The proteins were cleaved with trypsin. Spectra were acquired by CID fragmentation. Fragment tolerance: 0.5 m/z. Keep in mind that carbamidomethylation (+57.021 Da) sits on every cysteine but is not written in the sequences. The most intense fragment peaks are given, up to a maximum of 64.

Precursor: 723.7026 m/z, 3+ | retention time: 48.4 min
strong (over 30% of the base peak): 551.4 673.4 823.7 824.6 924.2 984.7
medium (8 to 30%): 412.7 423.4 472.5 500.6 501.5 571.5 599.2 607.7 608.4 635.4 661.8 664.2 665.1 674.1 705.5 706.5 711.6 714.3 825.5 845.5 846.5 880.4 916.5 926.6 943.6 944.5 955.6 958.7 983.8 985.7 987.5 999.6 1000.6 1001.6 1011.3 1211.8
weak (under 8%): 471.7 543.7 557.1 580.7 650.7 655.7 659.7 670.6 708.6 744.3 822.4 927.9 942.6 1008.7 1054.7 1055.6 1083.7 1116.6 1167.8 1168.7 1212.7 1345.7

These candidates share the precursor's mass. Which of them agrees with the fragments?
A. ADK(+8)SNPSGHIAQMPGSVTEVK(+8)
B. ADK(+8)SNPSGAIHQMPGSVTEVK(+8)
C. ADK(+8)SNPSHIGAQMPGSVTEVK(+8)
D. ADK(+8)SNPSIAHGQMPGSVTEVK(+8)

ADK(+8)SNPSHIGAQMPGSVTEVK(+8) (C). The b and y ions that match come to 14 for A, 14 for B, 17 for C and 14 for D.

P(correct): 99%
Ions assigned: {"423.4": "b8++", "607.7": "b12++", "661.8": "y19+++", "670.6": "y6+", "673.4": "b13++", "823.7": "y16++", "824.6": "y8+", "825.5": "y8+ isotope", "845.5": "b8+", "846.5": "b8+ isotope", "924.2": "y18++", "955.6": "y9+", "958.7": "b19++ or b9+", "1083.7": "y10+", "1211.8": "y12+", "1212.7": "y12+ isotope", "1345.7": "b13+"}